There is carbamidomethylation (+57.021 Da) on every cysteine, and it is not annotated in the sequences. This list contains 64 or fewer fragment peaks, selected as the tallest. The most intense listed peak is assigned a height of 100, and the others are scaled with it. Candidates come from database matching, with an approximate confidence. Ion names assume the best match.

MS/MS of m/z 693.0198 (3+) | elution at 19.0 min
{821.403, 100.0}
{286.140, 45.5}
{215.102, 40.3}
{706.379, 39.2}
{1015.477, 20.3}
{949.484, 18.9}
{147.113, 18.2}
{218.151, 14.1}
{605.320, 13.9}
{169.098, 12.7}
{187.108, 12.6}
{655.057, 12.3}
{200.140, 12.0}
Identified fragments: 821.403 (y8); 286.140 (b3); 215.102 (b2); 706.379 (y7); 1015.477 (b10); 949.484 (y9); 147.113 (y1); 218.151 (y2); 605.320 (y6); 187.108 (a2); 200.140 (y2-H2O)
Peptide matches:
1) VDAAKQEASDLKDTATSQAK - fairly high
Formula: C85H145N25O35 | Explained intensity: 93% | Cleavages seen: 9 of 19 | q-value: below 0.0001 | Observed mass: 2076.038 Da

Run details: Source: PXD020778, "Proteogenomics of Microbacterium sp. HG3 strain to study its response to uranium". Taxonomy: Microbacterium sp. Experimental condition: strain: HG3. Digestion of the proteins employed trypsin. MS instrument: Q Exactive HF.